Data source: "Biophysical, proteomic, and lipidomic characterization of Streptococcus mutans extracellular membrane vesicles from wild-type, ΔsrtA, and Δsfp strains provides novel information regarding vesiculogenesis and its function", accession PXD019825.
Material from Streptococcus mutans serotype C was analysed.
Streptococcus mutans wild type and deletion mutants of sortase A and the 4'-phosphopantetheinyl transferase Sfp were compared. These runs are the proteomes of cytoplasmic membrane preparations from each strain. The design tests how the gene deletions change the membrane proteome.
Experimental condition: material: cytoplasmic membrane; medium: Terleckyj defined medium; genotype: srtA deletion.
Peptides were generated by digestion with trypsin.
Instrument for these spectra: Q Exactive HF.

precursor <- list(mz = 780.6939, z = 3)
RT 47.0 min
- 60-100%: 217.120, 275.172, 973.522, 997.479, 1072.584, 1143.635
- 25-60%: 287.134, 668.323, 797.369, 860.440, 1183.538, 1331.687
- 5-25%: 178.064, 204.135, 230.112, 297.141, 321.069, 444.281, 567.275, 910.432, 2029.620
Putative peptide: HKM[Oxidation]TPILC[Carbamidomethyl]C[Carbamidomethyl]GESLETYEAGK
Confidence: 0.90
Modifications: oxidation on M3, carbamidomethylation on C8 and carbamidomethylation on C9 | Calculated monoisotopic mass: 2339.0596 Da | Taxon: Streptococcus mutans | Measured neutral mass: 2339.060 Da | Order not shown by the fragments: H1-C8, G10-L13, Y16-E17, G19-K20
Identified fragments: 204.135 [y2] | 275.172 [y3] | 297.141 [b5-H2O++] | 567.275 [y5] | 668.323 [y6] | 797.369 [y7] | 997.479 [b8] | 1183.538 [y11]
Further peaks fit a co-eluting peptide: TQGMAVITSNNPSLK/2 at m/z 780.91, with 230.112 [b2] | 287.134 [b3] | 444.281 [y4] | 860.440 [y8] | 973.522 [y9] | 1143.635 [y11] | 1331.687 [y13]